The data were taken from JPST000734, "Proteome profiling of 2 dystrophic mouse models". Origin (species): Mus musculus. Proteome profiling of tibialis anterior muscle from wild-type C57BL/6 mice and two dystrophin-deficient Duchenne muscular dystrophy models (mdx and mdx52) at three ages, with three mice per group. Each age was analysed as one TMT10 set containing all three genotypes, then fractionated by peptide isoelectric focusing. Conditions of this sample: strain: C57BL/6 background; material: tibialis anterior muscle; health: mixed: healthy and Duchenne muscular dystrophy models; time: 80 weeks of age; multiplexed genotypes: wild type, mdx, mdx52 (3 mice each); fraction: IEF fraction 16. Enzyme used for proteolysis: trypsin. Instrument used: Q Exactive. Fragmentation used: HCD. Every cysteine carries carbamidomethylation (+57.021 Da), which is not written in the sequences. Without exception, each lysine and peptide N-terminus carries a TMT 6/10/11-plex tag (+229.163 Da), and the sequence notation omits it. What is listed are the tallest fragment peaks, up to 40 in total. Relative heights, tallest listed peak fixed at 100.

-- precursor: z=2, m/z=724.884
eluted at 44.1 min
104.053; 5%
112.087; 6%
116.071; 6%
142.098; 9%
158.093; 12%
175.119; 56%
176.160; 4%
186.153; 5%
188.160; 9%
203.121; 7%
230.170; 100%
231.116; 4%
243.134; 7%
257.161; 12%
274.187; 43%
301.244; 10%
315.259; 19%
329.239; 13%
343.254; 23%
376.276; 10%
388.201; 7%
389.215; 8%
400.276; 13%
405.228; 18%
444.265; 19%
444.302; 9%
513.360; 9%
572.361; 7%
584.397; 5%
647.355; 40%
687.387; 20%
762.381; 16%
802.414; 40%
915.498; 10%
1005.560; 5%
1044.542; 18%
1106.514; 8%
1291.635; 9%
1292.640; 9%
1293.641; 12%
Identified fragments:
m/z 175.12: y1
m/z 274.19: y2
m/z 405.23: y3
m/z 647.36: y5
m/z 762.38: y6
m/z 1106.51: y9
m/z 343.25: b1
m/z 444.30: b2
m/z 572.36: b3
m/z 687.39: b4
m/z 802.41: b5
m/z 915.50: b6
m/z 1044.54: b7
m/z 158.09: y1-NH3
m/z 257.16: y2-NH3
m/z 388.20: y3-NH3
m/z 315.26: a1
m/z 203.12: MV-CO internal
m/z 231.12: MV internal
m/z 243.13: LE internal
m/z 104.05: Imm-M
m/z 112.09: Imm-R-NH3
m/z 230.17: cleaved tag
Proposed sequence: LTQDDLEMVR (prob. 99%)
Chemical formula: C58[13C]4H106N15[15N]O21S
Monoisotopic mass: 1447.7544 Da
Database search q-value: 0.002
From protein: Titin (Ttn, A2ASS6)
Stretches of unproven order: none